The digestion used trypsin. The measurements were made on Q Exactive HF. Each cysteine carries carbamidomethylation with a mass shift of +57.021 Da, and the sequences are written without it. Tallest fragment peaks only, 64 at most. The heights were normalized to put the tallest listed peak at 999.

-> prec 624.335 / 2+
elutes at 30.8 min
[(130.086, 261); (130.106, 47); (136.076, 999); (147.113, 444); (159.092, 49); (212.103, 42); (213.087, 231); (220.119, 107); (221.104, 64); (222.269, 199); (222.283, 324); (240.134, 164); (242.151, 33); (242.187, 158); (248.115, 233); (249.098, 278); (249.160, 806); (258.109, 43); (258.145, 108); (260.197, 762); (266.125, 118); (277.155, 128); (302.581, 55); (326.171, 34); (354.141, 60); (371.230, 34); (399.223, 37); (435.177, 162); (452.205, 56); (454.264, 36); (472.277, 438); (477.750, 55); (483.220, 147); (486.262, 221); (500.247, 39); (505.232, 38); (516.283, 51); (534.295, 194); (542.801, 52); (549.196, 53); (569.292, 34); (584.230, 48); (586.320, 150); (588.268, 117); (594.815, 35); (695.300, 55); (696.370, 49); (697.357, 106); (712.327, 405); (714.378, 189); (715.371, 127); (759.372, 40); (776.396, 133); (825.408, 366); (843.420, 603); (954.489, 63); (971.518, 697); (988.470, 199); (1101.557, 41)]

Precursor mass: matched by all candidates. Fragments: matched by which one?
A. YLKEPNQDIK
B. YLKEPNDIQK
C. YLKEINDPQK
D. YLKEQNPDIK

The answer is YLKEQNPDIK, option D. The matched b and y ions number 11 for A, 9 for B, 9 for C and 14 for D.

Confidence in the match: 99%
Ions assigned: 130.086 (y1-NH3); 136.076 (Y immonium); 147.113 (y1); 212.103 (NP internal); 213.087 (PD internal); 240.134 (KE-H2O internal); 242.187 (y2-H2O); 249.160 (a2); 258.109 (EQ internal); 258.145 (KE internal); 260.197 (y2); 277.155 (b2); 326.171 (PDI internal); 371.230 (LKE internal); 454.264 (y4-H2O); 472.277 (y4); 477.750 (y8-NH3(2+)); 486.262 (y8(2+)); 500.247 (KEQN internal); 516.283 (b4-H2O); 534.295 (b4); 542.801 (y9(2+)); 569.292 (y5-NH3); 586.320 (y5); 696.370 (y6-H2O); 697.357 (y6-NH3); 714.378 (y6); 759.372 (b6-NH3); 776.396 (b6); 825.408 (y7-H2O); 843.420 (y7); 954.489 (y8-NH3); 971.518 (y8); 988.470 (b8); 1101.557 (b9)